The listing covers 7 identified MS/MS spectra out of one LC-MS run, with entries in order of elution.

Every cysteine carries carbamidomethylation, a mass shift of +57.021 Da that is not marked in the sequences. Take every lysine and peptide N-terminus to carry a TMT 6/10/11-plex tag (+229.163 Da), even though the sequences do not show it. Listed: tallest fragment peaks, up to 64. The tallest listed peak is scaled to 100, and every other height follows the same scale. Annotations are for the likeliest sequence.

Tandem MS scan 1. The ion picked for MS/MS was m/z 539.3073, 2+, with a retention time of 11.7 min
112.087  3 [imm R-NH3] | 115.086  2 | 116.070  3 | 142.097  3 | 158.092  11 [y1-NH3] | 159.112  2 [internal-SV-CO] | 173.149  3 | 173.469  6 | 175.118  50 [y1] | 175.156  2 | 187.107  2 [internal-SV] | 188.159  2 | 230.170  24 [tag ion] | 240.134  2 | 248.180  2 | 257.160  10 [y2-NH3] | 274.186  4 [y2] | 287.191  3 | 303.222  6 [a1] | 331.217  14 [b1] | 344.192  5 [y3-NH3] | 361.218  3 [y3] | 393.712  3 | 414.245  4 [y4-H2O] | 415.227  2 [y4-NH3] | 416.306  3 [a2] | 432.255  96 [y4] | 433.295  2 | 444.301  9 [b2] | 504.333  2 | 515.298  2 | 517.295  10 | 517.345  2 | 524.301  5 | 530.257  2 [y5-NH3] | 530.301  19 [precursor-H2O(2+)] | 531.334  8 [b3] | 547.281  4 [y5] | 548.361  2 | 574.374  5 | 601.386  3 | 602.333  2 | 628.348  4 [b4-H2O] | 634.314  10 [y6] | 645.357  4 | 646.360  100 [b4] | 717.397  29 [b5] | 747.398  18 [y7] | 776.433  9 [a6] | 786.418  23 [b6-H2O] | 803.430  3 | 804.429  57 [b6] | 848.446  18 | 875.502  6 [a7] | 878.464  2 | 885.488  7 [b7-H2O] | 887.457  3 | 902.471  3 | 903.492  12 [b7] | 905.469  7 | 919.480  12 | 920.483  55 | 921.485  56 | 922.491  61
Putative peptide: TLSDASVR, probability 99%

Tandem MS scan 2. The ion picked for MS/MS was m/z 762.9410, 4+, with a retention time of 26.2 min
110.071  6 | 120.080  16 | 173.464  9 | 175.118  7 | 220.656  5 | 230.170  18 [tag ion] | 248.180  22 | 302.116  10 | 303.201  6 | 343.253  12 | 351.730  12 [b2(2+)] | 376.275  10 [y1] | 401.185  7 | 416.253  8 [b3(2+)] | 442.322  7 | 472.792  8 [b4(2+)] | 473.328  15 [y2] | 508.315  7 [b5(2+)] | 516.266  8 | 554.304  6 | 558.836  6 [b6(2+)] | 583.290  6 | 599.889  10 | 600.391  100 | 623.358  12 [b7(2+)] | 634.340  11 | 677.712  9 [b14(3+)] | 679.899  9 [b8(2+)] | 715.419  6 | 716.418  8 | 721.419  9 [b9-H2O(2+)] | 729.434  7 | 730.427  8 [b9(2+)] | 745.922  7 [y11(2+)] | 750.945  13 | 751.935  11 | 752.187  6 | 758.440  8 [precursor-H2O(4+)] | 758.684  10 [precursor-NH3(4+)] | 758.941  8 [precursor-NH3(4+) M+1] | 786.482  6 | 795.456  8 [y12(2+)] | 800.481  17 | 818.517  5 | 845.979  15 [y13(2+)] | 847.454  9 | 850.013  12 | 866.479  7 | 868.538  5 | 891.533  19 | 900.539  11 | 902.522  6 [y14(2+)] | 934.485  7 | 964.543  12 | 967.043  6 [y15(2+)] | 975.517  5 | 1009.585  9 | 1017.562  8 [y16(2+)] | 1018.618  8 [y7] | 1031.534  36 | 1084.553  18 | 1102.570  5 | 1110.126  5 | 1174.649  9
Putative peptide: KDELATELTVQMGRPIAYTPK, probability 99%

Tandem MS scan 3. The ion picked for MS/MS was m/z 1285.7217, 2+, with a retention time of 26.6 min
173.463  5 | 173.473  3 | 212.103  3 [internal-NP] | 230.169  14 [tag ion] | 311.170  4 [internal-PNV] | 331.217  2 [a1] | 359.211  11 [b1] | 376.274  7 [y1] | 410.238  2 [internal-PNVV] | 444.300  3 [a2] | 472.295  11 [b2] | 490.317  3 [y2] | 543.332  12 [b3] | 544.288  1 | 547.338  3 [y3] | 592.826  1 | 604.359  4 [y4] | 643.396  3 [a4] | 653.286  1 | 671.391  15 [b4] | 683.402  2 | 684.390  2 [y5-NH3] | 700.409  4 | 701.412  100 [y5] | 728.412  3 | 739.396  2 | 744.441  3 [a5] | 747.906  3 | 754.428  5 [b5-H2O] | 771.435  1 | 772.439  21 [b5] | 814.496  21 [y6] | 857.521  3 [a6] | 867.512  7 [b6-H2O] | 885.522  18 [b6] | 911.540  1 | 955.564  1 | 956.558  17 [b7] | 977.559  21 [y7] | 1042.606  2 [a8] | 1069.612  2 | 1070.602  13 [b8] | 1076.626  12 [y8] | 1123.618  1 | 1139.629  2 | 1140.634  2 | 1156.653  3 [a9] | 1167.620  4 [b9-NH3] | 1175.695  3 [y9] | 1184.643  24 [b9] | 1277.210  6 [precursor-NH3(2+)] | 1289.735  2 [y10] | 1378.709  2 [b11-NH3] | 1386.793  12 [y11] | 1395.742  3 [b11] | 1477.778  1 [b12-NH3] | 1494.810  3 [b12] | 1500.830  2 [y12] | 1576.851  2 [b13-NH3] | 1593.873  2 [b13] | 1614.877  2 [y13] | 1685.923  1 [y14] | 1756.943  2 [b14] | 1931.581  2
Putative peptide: EIAQTLANNPNVVYLPGGNK, probability 99%

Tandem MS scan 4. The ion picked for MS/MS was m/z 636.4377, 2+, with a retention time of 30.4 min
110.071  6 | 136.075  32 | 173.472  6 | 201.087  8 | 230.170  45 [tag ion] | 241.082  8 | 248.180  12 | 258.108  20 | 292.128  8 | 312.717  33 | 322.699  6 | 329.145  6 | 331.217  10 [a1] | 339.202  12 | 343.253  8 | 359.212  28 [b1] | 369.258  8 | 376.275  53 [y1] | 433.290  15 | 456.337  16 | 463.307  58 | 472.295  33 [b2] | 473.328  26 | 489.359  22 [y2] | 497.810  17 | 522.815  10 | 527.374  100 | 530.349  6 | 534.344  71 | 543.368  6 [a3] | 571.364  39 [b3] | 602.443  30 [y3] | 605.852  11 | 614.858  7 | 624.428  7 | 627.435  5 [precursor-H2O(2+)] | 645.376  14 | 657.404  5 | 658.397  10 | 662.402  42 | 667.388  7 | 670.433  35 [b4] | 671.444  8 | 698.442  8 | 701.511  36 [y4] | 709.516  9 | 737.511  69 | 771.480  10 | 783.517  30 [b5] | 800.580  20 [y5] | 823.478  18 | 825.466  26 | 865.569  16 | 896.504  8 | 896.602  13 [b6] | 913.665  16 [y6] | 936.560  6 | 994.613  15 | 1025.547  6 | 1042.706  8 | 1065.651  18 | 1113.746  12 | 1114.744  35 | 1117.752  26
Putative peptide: ELVVLLK, probability 99%

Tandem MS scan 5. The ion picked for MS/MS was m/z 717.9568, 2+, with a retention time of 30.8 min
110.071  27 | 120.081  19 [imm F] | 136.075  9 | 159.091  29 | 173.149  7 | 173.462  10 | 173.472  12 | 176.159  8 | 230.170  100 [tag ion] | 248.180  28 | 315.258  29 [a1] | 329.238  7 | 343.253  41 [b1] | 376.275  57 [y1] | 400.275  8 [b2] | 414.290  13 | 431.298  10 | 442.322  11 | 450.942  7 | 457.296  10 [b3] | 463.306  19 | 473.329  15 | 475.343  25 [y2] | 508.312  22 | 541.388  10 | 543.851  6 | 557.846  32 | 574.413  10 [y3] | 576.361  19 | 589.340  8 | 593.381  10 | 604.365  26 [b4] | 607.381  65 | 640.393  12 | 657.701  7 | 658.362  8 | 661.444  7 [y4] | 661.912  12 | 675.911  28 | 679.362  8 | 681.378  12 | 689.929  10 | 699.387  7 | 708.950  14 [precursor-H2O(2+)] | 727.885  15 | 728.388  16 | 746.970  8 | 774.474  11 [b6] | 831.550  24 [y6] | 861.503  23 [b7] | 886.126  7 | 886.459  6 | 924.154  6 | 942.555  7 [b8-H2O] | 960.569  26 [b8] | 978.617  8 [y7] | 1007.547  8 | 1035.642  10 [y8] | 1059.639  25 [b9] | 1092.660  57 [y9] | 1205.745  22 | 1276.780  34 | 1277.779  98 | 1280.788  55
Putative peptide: IGGFLGSVVK, probability 99%

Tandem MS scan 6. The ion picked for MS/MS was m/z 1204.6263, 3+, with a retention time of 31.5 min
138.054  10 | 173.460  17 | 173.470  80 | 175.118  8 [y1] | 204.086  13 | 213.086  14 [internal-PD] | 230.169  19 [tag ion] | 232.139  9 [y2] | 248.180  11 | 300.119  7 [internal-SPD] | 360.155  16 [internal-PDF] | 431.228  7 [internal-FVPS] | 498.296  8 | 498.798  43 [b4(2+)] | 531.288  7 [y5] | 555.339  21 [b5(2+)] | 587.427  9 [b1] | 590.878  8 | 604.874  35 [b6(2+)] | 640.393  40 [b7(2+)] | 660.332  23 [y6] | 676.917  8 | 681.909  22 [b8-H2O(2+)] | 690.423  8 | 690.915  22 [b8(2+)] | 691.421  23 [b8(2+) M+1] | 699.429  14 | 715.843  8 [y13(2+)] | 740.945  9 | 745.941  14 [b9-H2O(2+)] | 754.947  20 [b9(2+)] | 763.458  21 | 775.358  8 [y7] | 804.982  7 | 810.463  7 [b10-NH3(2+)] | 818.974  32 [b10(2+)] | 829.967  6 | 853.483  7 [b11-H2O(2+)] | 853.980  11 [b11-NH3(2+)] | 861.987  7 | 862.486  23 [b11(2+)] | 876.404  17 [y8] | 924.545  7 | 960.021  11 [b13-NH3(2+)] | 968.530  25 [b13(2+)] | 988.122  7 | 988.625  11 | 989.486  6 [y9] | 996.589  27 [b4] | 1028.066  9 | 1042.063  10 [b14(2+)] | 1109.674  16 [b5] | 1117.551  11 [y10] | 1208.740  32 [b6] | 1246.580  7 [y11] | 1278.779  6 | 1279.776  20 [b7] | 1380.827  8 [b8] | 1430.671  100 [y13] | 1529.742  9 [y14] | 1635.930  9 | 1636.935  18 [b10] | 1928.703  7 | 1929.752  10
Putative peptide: KFFDLVATQQSPDFVPSEQLTDEEAVGR, probability 99%

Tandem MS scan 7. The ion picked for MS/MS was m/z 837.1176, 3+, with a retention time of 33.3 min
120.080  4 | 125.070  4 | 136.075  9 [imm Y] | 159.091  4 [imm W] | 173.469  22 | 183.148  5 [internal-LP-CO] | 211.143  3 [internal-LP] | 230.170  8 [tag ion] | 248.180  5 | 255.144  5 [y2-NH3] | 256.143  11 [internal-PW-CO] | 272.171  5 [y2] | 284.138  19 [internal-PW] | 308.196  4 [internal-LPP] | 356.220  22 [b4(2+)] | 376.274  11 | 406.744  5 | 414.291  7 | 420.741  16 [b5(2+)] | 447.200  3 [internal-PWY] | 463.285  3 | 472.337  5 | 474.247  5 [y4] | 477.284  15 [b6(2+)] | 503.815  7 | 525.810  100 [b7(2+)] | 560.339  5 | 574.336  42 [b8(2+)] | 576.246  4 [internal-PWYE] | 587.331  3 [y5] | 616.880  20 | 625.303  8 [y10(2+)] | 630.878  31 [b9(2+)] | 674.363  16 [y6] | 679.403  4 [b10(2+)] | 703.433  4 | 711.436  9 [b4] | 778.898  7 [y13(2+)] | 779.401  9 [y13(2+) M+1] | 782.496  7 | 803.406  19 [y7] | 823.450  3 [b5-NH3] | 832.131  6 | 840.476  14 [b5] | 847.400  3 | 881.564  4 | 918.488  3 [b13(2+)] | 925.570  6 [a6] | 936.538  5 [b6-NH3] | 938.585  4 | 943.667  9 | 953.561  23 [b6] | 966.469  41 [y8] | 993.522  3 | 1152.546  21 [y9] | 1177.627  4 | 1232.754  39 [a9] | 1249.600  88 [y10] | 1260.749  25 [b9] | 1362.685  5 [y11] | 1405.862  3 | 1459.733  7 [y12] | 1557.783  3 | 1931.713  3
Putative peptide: LRPDELPPIPWYESLAMPR, probability 99%

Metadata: Origin (species): Thermochaetoides thermophila. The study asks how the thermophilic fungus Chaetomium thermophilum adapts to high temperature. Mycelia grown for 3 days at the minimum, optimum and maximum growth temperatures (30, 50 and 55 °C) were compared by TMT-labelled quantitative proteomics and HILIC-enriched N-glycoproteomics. Recorded for this sample: strain: CGMCC 3.17990; material: mycelium; medium: CCM medium; time: 3 days growth; temperature: 30, 50 and 55 °C mixed in one TMT set; fraction: 17. Protease used: trypsin. The spectra come from Q Exactive Plus, and fragmentation was by HCD.